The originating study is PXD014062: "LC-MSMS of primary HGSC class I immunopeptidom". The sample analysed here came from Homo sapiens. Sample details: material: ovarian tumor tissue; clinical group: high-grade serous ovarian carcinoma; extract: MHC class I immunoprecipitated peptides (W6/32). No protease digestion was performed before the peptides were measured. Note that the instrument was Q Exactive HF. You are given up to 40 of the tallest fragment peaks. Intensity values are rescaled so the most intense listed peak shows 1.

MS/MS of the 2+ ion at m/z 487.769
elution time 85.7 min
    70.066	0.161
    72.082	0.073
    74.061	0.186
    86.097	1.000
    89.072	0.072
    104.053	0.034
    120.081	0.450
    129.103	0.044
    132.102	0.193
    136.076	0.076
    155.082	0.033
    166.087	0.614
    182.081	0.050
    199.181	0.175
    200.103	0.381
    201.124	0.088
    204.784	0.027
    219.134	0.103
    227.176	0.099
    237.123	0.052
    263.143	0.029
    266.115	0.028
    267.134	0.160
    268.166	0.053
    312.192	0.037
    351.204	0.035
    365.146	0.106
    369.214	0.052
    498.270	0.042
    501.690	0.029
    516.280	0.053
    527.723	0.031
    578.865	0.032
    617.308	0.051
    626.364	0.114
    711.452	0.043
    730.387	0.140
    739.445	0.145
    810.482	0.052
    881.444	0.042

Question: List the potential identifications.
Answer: AQIQGPLTF (98%)

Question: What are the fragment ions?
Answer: 70.07: imm(P), 74.06: imm(T), 86.10: imm(L/I), 120.08: imm(F), 155.08: int GP, 166.09: y(1), 200.10: b(2), 267.13: y(2), 268.17: int GPL, 312.19: int PLT, 369.21: int GPLT, 498.27: b(5), 516.28: y(5)-H2O